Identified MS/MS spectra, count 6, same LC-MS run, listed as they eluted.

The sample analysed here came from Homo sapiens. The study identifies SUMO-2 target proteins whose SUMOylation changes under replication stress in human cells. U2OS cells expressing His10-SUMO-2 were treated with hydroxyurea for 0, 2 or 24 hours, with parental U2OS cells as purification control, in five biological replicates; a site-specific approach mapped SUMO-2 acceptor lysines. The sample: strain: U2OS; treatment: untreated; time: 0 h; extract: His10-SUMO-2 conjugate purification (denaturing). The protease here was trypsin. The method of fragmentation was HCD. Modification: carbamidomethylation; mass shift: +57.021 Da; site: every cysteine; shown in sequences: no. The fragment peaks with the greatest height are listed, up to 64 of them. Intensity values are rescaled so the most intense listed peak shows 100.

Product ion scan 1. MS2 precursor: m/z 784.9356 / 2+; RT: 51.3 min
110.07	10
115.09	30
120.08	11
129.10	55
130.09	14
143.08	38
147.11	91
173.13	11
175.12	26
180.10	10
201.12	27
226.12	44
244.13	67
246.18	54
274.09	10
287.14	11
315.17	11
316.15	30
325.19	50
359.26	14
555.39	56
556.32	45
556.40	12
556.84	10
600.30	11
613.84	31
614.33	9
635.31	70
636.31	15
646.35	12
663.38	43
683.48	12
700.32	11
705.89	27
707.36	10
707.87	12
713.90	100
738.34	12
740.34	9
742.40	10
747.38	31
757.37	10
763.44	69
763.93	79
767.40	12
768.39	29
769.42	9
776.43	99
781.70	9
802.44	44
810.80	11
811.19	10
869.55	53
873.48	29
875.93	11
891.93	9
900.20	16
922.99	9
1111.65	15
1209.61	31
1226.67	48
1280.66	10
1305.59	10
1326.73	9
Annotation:
147.11 → y1 +K
246.18 → y2 +V
359.26 → y3 +L
555.39 → y5 +PV
683.48 → y6 +K
869.55 → y8 +GE
1111.65 → y10 +NQ
556.32 → y10²⁺
1226.67 → y11 +D
613.84 → y11²⁺
663.38 → y12²⁺ +V
713.90 → y13²⁺ +T
143.08 → b1 +[Carbamyl]-V
244.13 → b2 +T
700.32 → b6
129.10 → y1-H2O
130.09 → y1-NH3
226.12 → b2-H2O
325.19 → b3-H2O
115.09 → a1
776.43 → precursor-NH3²⁺
173.13 → TV-CO internal
201.12 → TV internal
315.17 → GEK internal
316.15 → TVD internal
Matches:
1. [Carbamyl]-VTVDNQGEKPVLVK | 99%

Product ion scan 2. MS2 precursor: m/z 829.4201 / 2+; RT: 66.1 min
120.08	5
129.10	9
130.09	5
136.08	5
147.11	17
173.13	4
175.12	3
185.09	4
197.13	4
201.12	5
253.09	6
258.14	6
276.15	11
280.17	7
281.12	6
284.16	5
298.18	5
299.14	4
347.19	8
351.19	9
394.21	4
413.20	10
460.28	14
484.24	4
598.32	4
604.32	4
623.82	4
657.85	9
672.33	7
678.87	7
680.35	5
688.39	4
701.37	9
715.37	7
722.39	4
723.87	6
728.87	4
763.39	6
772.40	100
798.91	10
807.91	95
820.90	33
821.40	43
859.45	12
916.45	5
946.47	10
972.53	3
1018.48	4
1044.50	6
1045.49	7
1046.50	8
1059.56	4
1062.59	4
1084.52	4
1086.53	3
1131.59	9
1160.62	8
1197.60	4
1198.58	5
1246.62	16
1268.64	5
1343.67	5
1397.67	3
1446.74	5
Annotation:
147.11 → y1 +K
276.15 → y2 +E
347.19 → y3 +A
460.28 → y4 +L
688.39 → y6 +LD
946.47 → y8 +EE
1131.59 → y10 +GK
1246.62 → y11 +D
623.82 → y11²⁺
680.35 → y12²⁺ +I
1446.74 → y13 +S
723.87 → y13²⁺
772.40 → y14²⁺ +P
299.14 → b3 +[Carbamyl]-APS
129.10 → y1-H2O
130.09 → y1-NH3
258.14 → y2-H2O
763.39 → y14-H2O²⁺
281.12 → b3-H2O
394.21 → b4-H2O
820.90 → precursor-NH3²⁺
173.13 → SI-CO internal
185.09 → PS internal
201.12 → SI internal
280.17 → PSI-H2O internal
298.18 → PSI internal
413.20 → PSID internal
598.32 → PSIDGK internal
821.40 → precursor-NH3²⁺ iso1
Matches:
1. [Carbamyl]-APSIDGKEELDLAEK | 99%

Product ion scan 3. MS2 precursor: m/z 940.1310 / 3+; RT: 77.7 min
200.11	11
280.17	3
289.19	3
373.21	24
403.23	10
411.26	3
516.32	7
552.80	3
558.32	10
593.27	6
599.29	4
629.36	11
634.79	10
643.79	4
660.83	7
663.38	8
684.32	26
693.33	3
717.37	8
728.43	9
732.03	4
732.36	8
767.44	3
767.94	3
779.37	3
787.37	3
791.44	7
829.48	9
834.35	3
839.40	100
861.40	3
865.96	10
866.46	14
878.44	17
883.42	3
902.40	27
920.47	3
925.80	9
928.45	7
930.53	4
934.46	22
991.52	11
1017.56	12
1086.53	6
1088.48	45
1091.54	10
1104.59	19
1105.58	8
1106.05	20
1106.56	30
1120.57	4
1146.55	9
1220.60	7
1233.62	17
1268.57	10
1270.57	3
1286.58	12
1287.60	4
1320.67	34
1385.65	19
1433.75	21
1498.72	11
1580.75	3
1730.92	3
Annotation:
373.21 → y3 +PEK
558.32 → y5 +GK
629.36 → y6 +A
728.43 → y7 +V
829.48 → y8 +T
930.53 → y9 +T
1017.56 → y10 +S
1104.59 → y11 +S
552.80 → y11²⁺
1233.62 → y12 +E
1320.67 → y13 +S
660.83 → y13²⁺
1433.75 → y14 +L
717.37 → y14²⁺
1730.92 → y17 +PTV
865.96 → y17²⁺
200.11 → b1 +[Carbamyl]-R
599.29 → b6
787.37 → b8 +TS
902.40 → b9 +D
1088.48 → b10 +W
593.27 → b11²⁺ +P
1286.58 → b12 +T
643.79 → b12²⁺
1385.65 → b13 +V
693.33 → b13²⁺
1498.72 → b14 +L
1268.57 → b12-H2O
634.79 → b12-H2O²⁺
684.32 → b13-H2O²⁺
934.46 → precursor-NH3³⁺
411.26 → PTVL internal
866.46 → y17²⁺ iso1
Matches:
1. [Carbamyl]-RVGAGDTSDWPTVLSESSTTVAGKPEK | 99%

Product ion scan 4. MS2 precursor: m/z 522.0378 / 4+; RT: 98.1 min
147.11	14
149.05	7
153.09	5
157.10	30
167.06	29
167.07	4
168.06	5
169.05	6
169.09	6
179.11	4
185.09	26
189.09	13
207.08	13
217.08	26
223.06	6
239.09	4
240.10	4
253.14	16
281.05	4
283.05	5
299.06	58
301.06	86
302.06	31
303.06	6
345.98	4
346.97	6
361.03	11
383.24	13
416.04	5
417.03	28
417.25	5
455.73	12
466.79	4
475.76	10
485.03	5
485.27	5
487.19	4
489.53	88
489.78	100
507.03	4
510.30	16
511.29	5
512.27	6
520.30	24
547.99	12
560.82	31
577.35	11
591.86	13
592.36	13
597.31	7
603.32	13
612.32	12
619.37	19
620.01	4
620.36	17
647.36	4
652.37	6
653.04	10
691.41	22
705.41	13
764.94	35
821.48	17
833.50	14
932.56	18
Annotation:
147.11 → y1 +K
383.24 → y3 +HV
520.30 → y4 +H
619.37 → y5 +V
833.50 → y7 +TI
417.25 → y7²⁺
932.56 → y8 +V
466.79 → y8²⁺
591.86 → y10²⁺ +HI
691.41 → y12²⁺ +AQ
764.94 → y13²⁺ +F
510.30 → y13³⁺
821.48 → y14²⁺ +L
547.99 → y14³⁺
620.01 → y16³⁺ +SE
652.37 → y17³⁺ +P
489.53 → y17⁴⁺
489.78 → y17⁴⁺ iso1
592.36 → y10²⁺ iso1
Matches:
1. [Carbamyl]-SPSELFAQHIVTIVHHVK | 99%

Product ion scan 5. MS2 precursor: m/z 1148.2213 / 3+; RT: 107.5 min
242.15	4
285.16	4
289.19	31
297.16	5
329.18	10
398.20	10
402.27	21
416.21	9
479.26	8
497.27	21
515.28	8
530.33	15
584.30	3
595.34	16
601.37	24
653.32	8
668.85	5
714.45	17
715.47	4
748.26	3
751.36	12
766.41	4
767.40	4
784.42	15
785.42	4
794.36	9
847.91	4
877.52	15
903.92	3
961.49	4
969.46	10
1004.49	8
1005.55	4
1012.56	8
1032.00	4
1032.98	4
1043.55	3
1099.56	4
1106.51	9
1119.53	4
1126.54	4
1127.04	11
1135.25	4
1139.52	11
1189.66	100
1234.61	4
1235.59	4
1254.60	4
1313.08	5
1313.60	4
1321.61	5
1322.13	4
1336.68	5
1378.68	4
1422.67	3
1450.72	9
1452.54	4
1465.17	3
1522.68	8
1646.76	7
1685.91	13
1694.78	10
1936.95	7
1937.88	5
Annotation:
289.19 → y3 +AAK
402.27 → y4 +L
530.33 → y5 +Q
601.37 → y6 +A
714.45 → y7 +L
877.52 → y8 +Y
1189.66 → y11 +PSQ
595.34 → y11²⁺
1336.68 → y12 +M[Oxidation]
668.85 → y12²⁺
1450.72 → y13 +N
1694.78 → y15 +DE
847.91 → y15²⁺
1032.98 → y18²⁺ +QNQ
1106.51 → y19²⁺ +F
329.18 → b3 +SLQ
416.21 → b4 +S
515.28 → b5 +V
1004.49 → b10
1378.68 → b13 +LNF
398.20 → b4-H2O
497.27 → b5-H2O
584.30 → b6-H2O
784.42 → b8-H2O
785.42 → b8-NH3
1099.56 → b11-H2O
242.15 → LQ internal
Matches:
1. SLQSVSSISDLNFQNQDENM[Oxidation]PSQYLAQLAAK | 99%

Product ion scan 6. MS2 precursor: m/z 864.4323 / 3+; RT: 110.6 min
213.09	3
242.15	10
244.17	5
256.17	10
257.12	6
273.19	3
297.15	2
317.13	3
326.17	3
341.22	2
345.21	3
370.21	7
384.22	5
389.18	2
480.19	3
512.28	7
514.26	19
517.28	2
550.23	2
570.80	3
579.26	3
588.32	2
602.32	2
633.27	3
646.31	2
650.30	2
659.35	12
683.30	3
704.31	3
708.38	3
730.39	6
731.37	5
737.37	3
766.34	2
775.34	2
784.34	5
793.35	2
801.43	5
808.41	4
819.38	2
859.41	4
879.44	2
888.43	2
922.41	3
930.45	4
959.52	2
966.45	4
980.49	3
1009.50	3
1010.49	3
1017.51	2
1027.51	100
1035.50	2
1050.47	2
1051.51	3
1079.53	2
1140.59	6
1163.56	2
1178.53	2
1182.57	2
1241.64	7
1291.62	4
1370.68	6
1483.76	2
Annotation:
244.17 → y2 +PK
345.21 → y3 +T
602.32 → y5 +EQ
859.41 → y7 +QE
930.45 → y8 +A
1027.51 → y9 +P
514.26 → y9²⁺
1140.59 → y10 +L
570.80 → y10²⁺
1241.64 → y11 +T
1370.68 → y12 +E
1483.76 → y13 +L
256.17 → b2 +[Carbamyl]-VL
384.22 → b3 +Q
512.28 → b4 +Q
659.35 → b5 +F
730.39 → b6 +A
801.43 → b7 +A
1009.50 → y9-H2O
1010.49 → y9-NH3
242.15 → LQ internal
257.12 → QQ internal
297.15 → PAQ internal
370.21 → LQQ internal
517.28 → LQQF internal
550.23 → CFLE internal
683.30 → PAQEEQ internal
Matches:
1. [Carbamyl]-VLQQFAACFLETLPAQEEQTPK | 99%